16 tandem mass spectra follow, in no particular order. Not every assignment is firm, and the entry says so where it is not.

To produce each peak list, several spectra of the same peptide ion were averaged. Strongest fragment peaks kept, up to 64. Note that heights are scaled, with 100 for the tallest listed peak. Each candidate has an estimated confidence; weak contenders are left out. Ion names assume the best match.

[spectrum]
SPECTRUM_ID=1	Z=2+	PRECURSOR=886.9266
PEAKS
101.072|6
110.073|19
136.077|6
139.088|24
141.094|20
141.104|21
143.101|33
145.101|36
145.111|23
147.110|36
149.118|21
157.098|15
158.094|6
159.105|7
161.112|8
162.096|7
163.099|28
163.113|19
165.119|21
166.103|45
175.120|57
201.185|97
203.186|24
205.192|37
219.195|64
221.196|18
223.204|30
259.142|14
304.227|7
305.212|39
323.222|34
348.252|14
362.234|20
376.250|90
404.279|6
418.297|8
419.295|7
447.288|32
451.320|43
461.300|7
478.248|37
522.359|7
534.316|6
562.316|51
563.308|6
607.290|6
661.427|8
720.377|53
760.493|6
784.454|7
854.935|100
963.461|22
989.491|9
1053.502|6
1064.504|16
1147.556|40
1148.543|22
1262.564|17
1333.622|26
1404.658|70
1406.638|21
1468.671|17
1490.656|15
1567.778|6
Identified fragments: 175.120 y1, 478.248 y4, 607.290 y5, 720.377 y6, 963.461 y9, 1064.504 y10, 376.250 b1, 447.288 b2, 562.316 b3, 1053.502 b8, 158.094 y1-NH3, 259.142 y2-NH3, 1147.556 y11-CH4SO, 1262.564 y12-CH4SO, 1333.622 y13-CH4SO, 989.491 b8-CH4SO, 1148.543 b9-H2O, 348.252 a1, 419.295 a2, 534.316 a3, 854.935 parent-CH4SO²⁺, 305.212 cleaved tag
ID: [iTRAQ8plex]-AADM[Oxidation]TGADIEAMTR
Certainty: 99%
Species: Escherichia coli

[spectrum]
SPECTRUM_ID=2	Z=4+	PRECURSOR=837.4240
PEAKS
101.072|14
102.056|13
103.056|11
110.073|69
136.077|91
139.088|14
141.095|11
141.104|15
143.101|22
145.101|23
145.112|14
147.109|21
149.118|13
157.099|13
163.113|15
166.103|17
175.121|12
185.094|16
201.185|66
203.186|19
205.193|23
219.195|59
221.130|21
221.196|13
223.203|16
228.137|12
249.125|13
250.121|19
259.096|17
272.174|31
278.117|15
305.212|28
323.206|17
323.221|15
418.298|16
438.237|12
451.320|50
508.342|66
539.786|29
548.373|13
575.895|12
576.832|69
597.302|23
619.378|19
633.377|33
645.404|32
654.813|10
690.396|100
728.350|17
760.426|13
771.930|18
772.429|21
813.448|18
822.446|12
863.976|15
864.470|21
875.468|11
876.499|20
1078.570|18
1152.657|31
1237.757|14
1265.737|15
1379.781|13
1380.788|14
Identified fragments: 451.320 y1, 508.342 y2, 645.404 y3, 323.206 y3²⁺, 760.426 y4, 1078.570 y7, 539.786 y7²⁺, 597.302 y8²⁺, 654.813 y9²⁺, 728.350 y10²⁺, 1152.657 b8, 576.832 b8²⁺, 1265.737 b9, 633.377 b9²⁺, 1379.781 b10, 690.396 b10²⁺, 771.930 b11²⁺, 822.446 b12²⁺, 813.448 b12-H2O²⁺, 863.976 b13-H2O²⁺, 864.470 b13-NH3²⁺, 1237.757 a9, 157.099 internal VG, 221.130 internal TF-CO, 228.137 internal IN, 249.125 internal TF, 250.121 internal NY-CO, 278.117 internal NY, 110.073 immonium H, 136.077 immonium Y, 305.212 cleaved tag, 772.429 b11²⁺ iso1, 1380.788 b10 iso1
ID: [iTRAQ8plex]-FRPYVGAGINYTTFFDN[Deamidated]GFNDHGK[iTRAQ8plex]
Certainty: 80%
Other candidates: [iTRAQ8plex]-FRPYVGAGINYTTFFDNGFN[Deamidated]DHGK[iTRAQ8plex] (prob. 20%)
These differ only in where the modification sits.
Species: Escherichia coli

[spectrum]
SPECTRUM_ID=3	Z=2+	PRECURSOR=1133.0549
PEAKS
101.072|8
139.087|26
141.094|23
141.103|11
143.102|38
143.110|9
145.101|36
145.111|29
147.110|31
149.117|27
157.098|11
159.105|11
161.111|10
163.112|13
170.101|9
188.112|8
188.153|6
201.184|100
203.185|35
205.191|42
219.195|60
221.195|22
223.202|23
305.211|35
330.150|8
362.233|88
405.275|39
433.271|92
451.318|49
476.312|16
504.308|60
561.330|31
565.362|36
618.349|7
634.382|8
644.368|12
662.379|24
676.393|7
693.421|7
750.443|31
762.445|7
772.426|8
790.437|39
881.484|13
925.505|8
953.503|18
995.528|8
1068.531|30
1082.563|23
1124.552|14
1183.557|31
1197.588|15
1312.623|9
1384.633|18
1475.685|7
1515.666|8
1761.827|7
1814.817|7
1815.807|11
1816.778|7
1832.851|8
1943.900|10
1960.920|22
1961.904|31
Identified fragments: 451.318 y1, 565.362 y2, 693.421 y3, 750.443 y4, 881.484 y5, 995.528 y6, 1082.563 y7, 1197.588 y8, 1312.623 y9, 1475.685 y10, 1832.851 y14, 362.233 b1, 433.271 b2, 504.308 b3, 561.330 b4, 662.379 b5, 790.437 b6, 953.503 b7, 1068.531 b8, 1183.557 b9, 1384.633 b11, 1515.666 b12, 1814.817 b15, 676.393 y3-NH3, 1815.807 y14-NH3, 644.368 b5-H2O, 772.426 b6-H2O, 405.275 a2, 476.312 a3, 634.382 a5, 762.445 a6, 925.505 a7, 1124.552 parent-NH3²⁺, 101.072 immonium Q, 305.211 cleaved tag
ID: [iTRAQ8plex]-GAAGTQYDDSNMGQNK[iTRAQ8plex]
Certainty: 99%
Species: Escherichia coli

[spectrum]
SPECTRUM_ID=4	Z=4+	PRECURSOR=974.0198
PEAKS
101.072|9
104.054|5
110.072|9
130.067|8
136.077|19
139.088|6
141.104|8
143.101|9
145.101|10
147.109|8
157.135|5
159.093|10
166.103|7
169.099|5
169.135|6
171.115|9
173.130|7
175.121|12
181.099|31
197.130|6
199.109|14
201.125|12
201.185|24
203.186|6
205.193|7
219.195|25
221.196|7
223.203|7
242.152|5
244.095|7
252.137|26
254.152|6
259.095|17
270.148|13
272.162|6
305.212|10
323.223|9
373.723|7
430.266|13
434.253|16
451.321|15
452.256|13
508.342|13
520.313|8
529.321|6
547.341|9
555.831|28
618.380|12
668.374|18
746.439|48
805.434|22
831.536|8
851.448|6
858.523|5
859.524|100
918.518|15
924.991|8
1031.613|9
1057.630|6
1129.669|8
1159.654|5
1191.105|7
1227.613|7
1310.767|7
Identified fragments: 451.321 y1, 508.342 y2, 668.374 y3, 805.434 y4, 918.518 y5, 1031.613 y6, 1159.654 y7, 851.448 y12²⁺, 924.991 y13²⁺, 1191.105 y18²⁺, 434.253 b1, 547.341 b2, 618.380 b3, 746.439 b5, 859.524 b6, 1057.630 b8, 1310.767 b11-H2O, 831.536 a6, 171.115 internal GL, 173.130 internal IS-CO, 181.099 internal PT-H2O, 199.109 internal PT, 201.125 internal IS, 242.152 internal LQ, 244.095 internal DQ, 252.137 internal PTA-H2O, 254.152 internal AIS-H2O, 270.148 internal PTA, 272.162 internal AIS, 101.072 immonium Q, 110.072 immonium H, 305.212 cleaved tag
ID: [iTRAQ8plex]-ELAAGLPTAISLASTDQTFADDLQQLLHC[Carbamidomethyl]GK[iTRAQ8plex]
Certainty: 99%
Species: Escherichia coli

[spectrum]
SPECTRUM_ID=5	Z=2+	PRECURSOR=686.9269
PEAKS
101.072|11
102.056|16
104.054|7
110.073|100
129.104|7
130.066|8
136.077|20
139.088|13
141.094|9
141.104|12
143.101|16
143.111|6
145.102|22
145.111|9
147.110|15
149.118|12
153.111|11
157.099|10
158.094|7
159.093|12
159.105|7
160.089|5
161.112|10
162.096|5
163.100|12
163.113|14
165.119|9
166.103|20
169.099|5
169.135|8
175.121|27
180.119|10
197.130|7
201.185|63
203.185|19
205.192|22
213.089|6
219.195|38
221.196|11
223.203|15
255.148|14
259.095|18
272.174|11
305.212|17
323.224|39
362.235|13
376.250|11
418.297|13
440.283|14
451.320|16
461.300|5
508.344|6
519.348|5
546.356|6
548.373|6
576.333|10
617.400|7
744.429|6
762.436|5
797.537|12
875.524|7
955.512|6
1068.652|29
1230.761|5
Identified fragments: 175.121 y1, 272.174 y2, 797.537 y7, 362.235 b1, 461.300 b2, 576.333 b3, 762.436 b5, 875.524 b6, 158.094 y1-NH3, 255.148 y2-NH3, 744.429 b5-H2O, 305.212 cleaved tag
ID: [iTRAQ8plex]-GVDVSIILPR
Certainty: 90%
Species: Escherichia coli

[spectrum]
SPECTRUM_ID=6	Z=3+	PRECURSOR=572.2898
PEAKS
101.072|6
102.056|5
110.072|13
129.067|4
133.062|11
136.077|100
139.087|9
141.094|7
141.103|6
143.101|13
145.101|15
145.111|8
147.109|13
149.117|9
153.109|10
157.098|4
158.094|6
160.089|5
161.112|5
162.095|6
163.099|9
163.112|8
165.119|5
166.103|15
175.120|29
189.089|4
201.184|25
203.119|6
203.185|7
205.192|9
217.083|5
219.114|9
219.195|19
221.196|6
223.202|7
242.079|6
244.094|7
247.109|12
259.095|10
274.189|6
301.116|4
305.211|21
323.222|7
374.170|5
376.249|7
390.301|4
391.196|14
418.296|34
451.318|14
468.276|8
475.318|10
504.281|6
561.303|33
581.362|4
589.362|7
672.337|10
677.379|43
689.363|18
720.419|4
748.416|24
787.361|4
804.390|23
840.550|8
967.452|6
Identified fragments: 175.120 y1, 391.196 y3, 504.281 y4, 561.303 y5, 689.363 y6, 804.390 y7, 967.452 y8, 418.296 b1, 475.318 b2, 677.379 b4, 748.416 b5, 158.094 y1-NH3, 374.170 y3-NH3, 672.337 y6-NH3, 787.361 y7-NH3, 390.301 a1, 720.419 a5, 189.089 internal SE-CO, 217.083 internal SE, 244.094 internal N[Deamidated]Q, 301.116 internal N[Deamidated]QG, 101.072 immonium Q, 102.056 immonium E, 136.077 immonium Y, 305.211 cleaved tag
ID: [iTRAQ8plex]-IGSDAYN[Deamidated]QGLSER
Certainty: 99%
Species: Escherichia coli

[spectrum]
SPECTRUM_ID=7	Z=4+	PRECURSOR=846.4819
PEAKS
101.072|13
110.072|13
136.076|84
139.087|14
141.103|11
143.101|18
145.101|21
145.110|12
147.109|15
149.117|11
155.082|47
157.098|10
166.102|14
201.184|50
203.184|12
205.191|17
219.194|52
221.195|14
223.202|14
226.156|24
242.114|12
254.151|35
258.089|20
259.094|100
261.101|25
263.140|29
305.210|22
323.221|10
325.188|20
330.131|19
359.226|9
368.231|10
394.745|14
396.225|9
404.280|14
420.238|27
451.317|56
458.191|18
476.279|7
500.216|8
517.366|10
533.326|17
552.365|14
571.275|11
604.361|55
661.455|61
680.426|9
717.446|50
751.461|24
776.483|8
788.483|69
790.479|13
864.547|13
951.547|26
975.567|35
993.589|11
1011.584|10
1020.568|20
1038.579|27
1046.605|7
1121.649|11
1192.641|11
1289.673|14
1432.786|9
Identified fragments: 451.317 y1, 661.455 y3, 776.483 y4, 790.479 y8²⁺, 975.567 y11²⁺, 1046.605 y13²⁺, 420.238 b1, 533.326 b2, 604.361 b3, 717.446 b4, 788.483 b5, 951.547 b6, 1038.579 b7, 1020.568 b7-H2O, 155.082 internal PG, 157.098 internal GV, 242.114 internal SPG, 254.151 internal PGV, 258.089 internal PC[Carbamidomethyl], 325.188 internal PGVA, 396.225 internal PGVAA, 500.216 internal PC[Carbamidomethyl]LE, 136.076 immonium Y, 305.210 cleaved tag
ID: [iTRAQ8plex]-DLALAYSPGVAAPC[Carbamidomethyl]LEIEK[iTRAQ8plex]DPLK[iTRAQ8plex]
Certainty: 99%
Species: Escherichia coli

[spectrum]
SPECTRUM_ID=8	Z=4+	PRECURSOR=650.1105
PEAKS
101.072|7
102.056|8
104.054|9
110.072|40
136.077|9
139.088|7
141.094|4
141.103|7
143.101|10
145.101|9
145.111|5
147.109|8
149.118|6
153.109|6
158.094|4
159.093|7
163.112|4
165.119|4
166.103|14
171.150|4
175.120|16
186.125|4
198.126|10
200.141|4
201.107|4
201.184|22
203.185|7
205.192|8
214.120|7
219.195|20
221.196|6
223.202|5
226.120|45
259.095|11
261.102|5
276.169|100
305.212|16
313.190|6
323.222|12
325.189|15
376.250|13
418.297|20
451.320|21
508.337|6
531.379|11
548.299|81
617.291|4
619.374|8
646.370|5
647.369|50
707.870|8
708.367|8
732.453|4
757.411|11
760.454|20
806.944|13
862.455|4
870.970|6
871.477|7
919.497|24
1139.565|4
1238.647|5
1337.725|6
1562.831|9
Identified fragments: 175.120 y1, 276.169 y2, 617.291 y5, 707.870 y12²⁺, 757.411 y13²⁺, 806.944 y14²⁺, 870.970 y15²⁺, 919.497 y16²⁺, 376.250 b1, 548.299 b3, 647.369 b4, 760.454 b5, 158.094 y1-NH3, 862.455 y15-NH3²⁺, 619.374 a4, 732.453 a5, 186.125 internal VN-CO, 198.126 internal PQ-CO, 214.120 internal VN, 226.120 internal PQ, 313.190 internal VVN, 325.189 internal PQV, 101.072 immonium Q, 102.056 immonium E, 305.212 cleaved tag, 708.367 y12²⁺ iso1, 871.477 y15²⁺ iso1
ID: [iTRAQ8plex]-AGDVIPQVVNVVLSERPEDTR
Certainty: 99%
Species: Escherichia coli

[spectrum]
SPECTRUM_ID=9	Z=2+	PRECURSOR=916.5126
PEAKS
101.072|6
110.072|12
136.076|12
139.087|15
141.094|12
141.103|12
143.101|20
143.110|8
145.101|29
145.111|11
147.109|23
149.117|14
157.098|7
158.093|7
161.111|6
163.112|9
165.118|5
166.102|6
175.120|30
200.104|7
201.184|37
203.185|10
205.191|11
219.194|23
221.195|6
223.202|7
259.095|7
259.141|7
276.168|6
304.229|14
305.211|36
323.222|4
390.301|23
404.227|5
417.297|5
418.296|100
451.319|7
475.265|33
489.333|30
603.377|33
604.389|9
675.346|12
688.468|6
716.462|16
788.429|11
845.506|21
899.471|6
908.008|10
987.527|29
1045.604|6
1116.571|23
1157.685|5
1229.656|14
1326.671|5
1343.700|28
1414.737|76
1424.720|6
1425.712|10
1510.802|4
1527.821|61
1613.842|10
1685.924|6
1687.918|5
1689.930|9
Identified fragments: 175.120 y1, 276.168 y2, 404.227 y3, 475.265 y4, 675.346 y6, 788.429 y7, 987.527 y9, 1116.571 y10, 1229.656 y11, 1343.700 y12, 1414.737 y13, 418.296 b1, 489.333 b2, 603.377 b3, 716.462 b4, 845.506 b5, 1157.685 b8, 158.093 y1-NH3, 259.141 y2-NH3, 899.471 y8-NH3, 1326.671 y12-NH3, 390.301 a1, 688.468 a4, 908.008 parent-NH3²⁺, 200.104 internal AQ, 101.072 immonium Q, 305.211 cleaved tag, 604.389 b3 iso1
ID: [iTRAQ8plex]-IANLEAQLAEAQTR
Certainty: 99%

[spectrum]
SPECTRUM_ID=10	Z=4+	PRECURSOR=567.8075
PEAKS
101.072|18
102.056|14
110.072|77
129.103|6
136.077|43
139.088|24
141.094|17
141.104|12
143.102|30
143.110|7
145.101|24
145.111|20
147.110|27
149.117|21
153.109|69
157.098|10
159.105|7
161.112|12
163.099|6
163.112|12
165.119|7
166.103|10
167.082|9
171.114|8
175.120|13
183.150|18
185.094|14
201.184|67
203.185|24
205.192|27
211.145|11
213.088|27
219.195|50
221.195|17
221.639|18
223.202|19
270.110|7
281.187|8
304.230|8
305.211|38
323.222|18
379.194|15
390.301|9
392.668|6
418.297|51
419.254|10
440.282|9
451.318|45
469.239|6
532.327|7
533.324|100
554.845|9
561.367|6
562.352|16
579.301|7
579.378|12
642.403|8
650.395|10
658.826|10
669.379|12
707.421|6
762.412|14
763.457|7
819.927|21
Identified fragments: 451.318 y1, 579.378 y2, 554.845 y6²⁺, 669.379 y8²⁺, 762.412 y10²⁺, 819.927 y11²⁺, 579.301 y12³⁺, 418.297 b1, 533.324 b2, 658.826 b9²⁺, 561.367 y2-H2O, 562.352 y2-NH3, 390.301 a1, 270.110 internal PN[Deamidated]G, 101.072 immonium Q, 102.056 immonium E, 136.077 immonium Y, 305.211 cleaved tag
ID: [iTRAQ8plex]-IDPN[Deamidated]GENDRYPLQK[iTRAQ8plex]
Certainty: 98%
Species: Escherichia coli

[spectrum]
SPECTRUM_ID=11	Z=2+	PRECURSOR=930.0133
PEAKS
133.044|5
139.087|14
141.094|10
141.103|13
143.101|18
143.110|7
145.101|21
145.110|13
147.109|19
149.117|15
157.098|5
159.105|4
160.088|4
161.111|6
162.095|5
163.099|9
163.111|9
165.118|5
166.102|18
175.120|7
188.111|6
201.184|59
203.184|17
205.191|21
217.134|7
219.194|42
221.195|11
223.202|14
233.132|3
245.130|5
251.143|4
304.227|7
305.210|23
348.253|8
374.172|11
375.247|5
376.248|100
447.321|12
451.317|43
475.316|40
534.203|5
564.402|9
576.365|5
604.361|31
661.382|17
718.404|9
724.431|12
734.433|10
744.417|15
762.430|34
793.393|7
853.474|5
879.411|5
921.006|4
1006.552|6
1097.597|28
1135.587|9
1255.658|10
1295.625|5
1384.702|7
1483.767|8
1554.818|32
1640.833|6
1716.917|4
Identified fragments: 451.317 y1, 564.402 y2, 724.431 y3, 853.474 y4, 1097.597 y6, 1255.658 y8, 1384.702 y9, 1483.767 y10, 376.248 b1, 475.316 b2, 604.361 b3, 661.382 b4, 762.430 b5, 1006.552 b7, 1135.587 b8, 1295.625 b9, 744.417 b5-H2O, 348.253 a1, 447.321 a2, 576.365 a3, 734.433 a5, 921.006 parent-H2O²⁺, 217.134 internal PF-CO, 245.130 internal PF, 374.172 internal PFE, 534.203 internal PFEC[Carbamidomethyl], 133.044 immonium C(cam), 305.210 cleaved tag
ID: [iTRAQ8plex]-AVEGTPFEC[Carbamidomethyl]LK[iTRAQ8plex]
Certainty: 99%
Species: Escherichia coli

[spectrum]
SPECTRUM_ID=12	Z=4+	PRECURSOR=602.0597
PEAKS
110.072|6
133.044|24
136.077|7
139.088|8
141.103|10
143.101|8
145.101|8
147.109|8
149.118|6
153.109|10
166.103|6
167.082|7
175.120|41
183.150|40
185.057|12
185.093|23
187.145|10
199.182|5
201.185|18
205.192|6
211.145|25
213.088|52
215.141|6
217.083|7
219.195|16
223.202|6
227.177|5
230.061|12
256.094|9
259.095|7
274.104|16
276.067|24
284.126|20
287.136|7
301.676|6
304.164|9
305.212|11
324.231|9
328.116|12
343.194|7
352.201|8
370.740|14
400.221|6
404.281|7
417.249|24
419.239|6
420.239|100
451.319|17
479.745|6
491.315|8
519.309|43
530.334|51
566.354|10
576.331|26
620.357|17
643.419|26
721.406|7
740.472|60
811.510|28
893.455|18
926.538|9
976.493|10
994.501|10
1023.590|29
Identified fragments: 175.120 y1, 304.164 y2, 417.249 y3, 530.334 y4, 643.419 y5, 740.472 y6, 370.740 y6²⁺, 811.510 y7, 926.538 y8, 1023.590 y9, 420.239 b1, 519.309 b2, 620.357 b3, 721.406 b4, 893.455 b6, 994.501 b7, 287.136 y2-NH3, 400.221 y3-NH3, 976.493 b7-H2O, 491.315 a2, 183.150 internal PI-CO, 185.093 internal DP-CO, 187.145 internal TL-CO, 199.182 internal II-CO, 211.145 internal PI, 213.088 internal DP, 215.141 internal TL, 217.083 internal DT, 227.177 internal II, 256.094 internal TGD-H2O, 274.104 internal TGD, 276.067 internal C[Carbamidomethyl]D, 284.126 internal PDA, 324.231 internal PII, 328.116 internal DPD, 566.354 internal PIILE, 133.044 immonium C(cam), 305.212 cleaved tag
ID: [iTRAQ8plex]-DVTTGDTLC[Carbamidomethyl]DPDAPIILER
Certainty: 99%
Species: Escherichia coli

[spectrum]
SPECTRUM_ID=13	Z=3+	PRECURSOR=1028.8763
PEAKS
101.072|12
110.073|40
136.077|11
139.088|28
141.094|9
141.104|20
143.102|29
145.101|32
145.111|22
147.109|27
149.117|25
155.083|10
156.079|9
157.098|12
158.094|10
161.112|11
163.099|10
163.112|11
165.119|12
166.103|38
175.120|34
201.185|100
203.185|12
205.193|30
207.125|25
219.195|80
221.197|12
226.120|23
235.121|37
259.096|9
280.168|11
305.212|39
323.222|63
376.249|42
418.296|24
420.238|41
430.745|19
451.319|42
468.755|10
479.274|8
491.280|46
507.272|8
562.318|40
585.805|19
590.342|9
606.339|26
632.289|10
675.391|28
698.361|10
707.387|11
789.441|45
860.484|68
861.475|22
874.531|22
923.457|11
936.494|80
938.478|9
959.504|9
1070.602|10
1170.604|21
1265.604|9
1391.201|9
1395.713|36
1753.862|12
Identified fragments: 451.319 y1, 936.494 y6, 468.755 y6²⁺, 1170.604 y8, 585.805 y8²⁺, 1395.713 y10, 698.361 y10²⁺, 376.249 b1, 491.280 b2, 562.318 b3, 675.391 b4, 789.441 b5, 860.484 b6, 1070.602 b8, 101.072 immonium Q, 110.073 immonium H, 305.212 cleaved tag, 861.475 b6 iso1
ID: [iTRAQ8plex]-ADAINAPLSANSFLPQPHPGNC[Carbamidomethyl]GK[iTRAQ8plex]
Certainty: 90%
Species: Escherichia coli

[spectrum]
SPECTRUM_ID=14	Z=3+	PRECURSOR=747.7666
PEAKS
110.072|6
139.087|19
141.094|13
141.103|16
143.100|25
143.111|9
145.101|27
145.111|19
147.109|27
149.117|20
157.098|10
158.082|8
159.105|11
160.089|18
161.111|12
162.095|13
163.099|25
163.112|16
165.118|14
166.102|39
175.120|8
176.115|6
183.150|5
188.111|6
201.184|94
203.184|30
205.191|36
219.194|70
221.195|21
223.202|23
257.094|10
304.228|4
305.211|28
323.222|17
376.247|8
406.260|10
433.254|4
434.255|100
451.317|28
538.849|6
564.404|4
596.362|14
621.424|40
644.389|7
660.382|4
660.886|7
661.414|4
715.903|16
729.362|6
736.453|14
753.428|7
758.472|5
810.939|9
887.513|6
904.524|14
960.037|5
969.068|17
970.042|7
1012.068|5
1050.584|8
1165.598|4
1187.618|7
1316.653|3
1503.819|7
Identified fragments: 451.317 y1, 564.404 y2, 621.424 y3, 736.453 y4, 1050.584 y7, 1165.598 y8, 904.524 y11²⁺, 434.255 b1, 644.389 b3, 538.849 b4²⁺, 596.362 b5²⁺, 660.886 b6²⁺, 753.428 b8²⁺, 810.939 b9²⁺, 406.260 a1, 661.414 internal IK[iTRAQ8plex]N[Deamidated], 758.472 internal PIK[iTRAQ8plex]N[Deamidated], 887.513 internal PIK[iTRAQ8plex]N[Deamidated]E, 305.211 cleaved tag
ID: [iTRAQ8plex]-EPIK[iTRAQ8plex]N[Deamidated]EANN[Deamidated]GLK[iTRAQ8plex]
Certainty: 99%
Species: Escherichia coli

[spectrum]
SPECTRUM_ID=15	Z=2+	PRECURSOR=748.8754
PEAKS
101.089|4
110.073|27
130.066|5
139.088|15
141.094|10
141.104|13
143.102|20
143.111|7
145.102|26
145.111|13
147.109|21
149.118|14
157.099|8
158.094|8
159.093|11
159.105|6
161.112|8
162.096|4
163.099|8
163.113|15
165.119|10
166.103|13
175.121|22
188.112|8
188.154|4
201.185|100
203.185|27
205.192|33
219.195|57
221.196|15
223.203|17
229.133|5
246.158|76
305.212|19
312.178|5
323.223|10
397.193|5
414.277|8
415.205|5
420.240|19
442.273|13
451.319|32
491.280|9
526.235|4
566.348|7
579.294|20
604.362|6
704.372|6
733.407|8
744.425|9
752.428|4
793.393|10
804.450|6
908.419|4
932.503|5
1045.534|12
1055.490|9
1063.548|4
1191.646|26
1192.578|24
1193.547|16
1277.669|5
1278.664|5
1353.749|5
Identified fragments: 175.121 y1, 246.158 y2, 579.294 y5, 793.393 y7, 908.419 y8, 1055.490 y9, 442.273 b1, 704.372 b3, 158.094 y1-NH3, 229.133 y2-NH3, 414.277 a1, 110.073 immonium H, 305.212 cleaved tag
ID: [iTRAQ8plex]-HFDVDAFDAR
Certainty: 99%
Species: Escherichia coli

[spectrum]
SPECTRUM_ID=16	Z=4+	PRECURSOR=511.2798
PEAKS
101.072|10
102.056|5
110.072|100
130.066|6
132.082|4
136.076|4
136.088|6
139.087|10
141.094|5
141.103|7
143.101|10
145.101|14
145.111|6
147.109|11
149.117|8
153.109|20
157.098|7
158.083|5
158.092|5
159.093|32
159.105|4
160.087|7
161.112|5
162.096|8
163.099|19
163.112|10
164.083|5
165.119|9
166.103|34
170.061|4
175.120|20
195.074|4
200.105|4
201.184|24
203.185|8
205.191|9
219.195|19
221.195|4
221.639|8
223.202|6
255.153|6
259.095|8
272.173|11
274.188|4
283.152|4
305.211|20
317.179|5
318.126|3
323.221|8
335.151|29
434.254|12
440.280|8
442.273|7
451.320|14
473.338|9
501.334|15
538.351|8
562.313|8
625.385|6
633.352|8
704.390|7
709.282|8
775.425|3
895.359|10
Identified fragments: 451.320 y1, 538.351 y2, 625.385 y3, 434.254 b1, 562.313 b2, 633.352 b3, 704.390 b4, 775.425 b5, 101.072 immonium Q, 102.056 immonium E, 305.211 cleaved tag
ID: [iTRAQ8plex]-EQAAAQESANLSSK[iTRAQ8plex]
Certainty: 90%
Species: Escherichia coli

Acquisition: Source organism: Escherichia coli. Peptide fragmentation: HCD.